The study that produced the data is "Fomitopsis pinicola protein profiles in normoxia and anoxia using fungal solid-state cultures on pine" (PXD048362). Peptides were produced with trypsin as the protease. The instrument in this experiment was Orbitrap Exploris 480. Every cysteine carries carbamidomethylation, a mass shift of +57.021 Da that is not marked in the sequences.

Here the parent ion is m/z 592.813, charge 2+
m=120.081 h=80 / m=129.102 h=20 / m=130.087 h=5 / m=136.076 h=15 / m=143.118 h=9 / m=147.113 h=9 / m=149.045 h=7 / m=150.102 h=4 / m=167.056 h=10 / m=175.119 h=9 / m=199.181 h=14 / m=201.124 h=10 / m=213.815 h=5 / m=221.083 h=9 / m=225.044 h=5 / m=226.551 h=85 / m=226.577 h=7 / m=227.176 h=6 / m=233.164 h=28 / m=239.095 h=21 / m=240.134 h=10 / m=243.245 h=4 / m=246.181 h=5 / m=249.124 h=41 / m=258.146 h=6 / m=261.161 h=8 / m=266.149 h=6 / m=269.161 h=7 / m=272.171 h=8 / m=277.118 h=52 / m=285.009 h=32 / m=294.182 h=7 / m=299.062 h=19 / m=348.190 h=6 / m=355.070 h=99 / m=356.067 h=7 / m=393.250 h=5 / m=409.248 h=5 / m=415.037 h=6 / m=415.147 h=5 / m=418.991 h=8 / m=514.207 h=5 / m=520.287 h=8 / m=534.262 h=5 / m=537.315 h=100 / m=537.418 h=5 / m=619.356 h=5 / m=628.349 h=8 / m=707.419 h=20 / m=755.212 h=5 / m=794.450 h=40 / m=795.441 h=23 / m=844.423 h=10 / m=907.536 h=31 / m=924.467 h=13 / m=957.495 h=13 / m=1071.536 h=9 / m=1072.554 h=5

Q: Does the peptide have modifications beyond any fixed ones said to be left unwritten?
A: Nope.

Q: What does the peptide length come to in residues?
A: It contains 10 residues.

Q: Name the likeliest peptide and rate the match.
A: IFETSDVVFK
Estimated probability: 0.98

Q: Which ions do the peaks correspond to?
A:
| m/z | ion |
|---|---|
| 147.113 | y1 +K |
| 294.182 | y2 +F |
| 393.250 | y3 +V |
| 924.467 | y8 |
| 1071.536 | y9 +F |
| 261.161 | b2 +IF |
| 129.102 | y1-H2O |
| 130.087 | y1-NH3 |
| 233.164 | a2 |
| 120.081 | immonium F |